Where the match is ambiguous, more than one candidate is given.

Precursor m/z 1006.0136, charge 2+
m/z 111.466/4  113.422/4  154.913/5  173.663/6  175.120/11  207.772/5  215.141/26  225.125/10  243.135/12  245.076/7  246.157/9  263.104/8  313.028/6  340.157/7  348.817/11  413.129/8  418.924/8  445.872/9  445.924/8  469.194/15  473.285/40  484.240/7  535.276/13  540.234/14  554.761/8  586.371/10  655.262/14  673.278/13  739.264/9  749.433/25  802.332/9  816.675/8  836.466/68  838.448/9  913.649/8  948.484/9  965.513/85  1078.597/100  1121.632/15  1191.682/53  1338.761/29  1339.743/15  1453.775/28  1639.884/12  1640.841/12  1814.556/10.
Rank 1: ELEDADFLLESYLNLAR
Posterior probability: 0.99
Monoisotopic mass: 2009.9946 Da
Explained intensity: 74%
Neutral mass: 2010.013 Da
Ion assignments: 175.120 = y1, 246.157 = y2, 473.285 = y4, 586.371 = y5, 749.433 = y6, 836.466 = y7, 965.513 = y8, 1078.597 = y9, 1191.682 = y10, 1338.761 = y11, 1453.775 = y12, 243.135 = b2, 673.278 = b6, 948.484 = y8-NH3, 225.125 = b2-H2O, 469.194 = b4-H2O, 540.234 = b5-H2O, 655.262 = b6-H2O, 802.332 = b7-H2O, 215.141 = a2, 245.076 = internal ED, 263.104 = internal DF

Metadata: Origin (species): Homo sapiens. The protease used was trypsin. Fragmentation technique: HCD.